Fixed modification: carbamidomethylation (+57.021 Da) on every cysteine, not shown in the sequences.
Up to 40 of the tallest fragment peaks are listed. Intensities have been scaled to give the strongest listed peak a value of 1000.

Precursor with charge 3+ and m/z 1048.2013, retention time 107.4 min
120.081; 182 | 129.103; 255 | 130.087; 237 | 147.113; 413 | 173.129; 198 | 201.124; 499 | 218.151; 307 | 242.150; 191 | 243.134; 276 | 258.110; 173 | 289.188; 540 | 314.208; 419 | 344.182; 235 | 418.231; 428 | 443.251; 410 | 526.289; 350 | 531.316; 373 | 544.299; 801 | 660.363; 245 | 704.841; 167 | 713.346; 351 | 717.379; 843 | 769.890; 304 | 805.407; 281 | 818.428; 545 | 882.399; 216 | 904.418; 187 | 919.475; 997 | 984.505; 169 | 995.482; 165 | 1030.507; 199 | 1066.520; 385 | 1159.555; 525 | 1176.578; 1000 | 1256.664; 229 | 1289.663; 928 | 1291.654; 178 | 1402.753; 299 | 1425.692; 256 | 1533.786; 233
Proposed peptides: {"SLIETPANGTGPSEALAMLLQETTGELEAAK": "near certain, 99%"}
Chemical formula: C134H224N34O50S; Calculated monoisotopic mass: 3141.5751 Da; Precursor error: +2.2 ppm; Intensity explained: 82%; Backbone bonds with an ion: 19 of 30; Observed mass: 3141.582 Da; Residues the ladder does not order: S1-L2, P6-T10, G11-A15, L16-A17, Q21-E22
Fragment annotation: 129.103 y1-H2O; 130.087 y1-NH3; 147.113 y1; 173.129 a2; 201.124 b2; 218.151 y2; 242.150 LQ internal; 243.134 IE internal; 258.110 QE internal; 289.188 y3; 314.208 b3; 344.182 IET internal; 418.231 y4; 443.251 b4; 526.289 b5-H2O; 531.316 y5; 544.299 b5; 660.363 y6; 717.379 y7; 818.428 y8; 919.475 y9; 984.505 b10; 1030.507 y10-H2O; 1159.555 y11-NH3; 1176.578 y11; 1289.663 y12; 1402.753 y13; 1425.692 b15; 1533.786 y14

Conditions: Sample: Homo sapiens. Sample conditions: material: bladder tissue; method: LC-MS/MS, Q Exactive HF. Ions fragmented via HCD.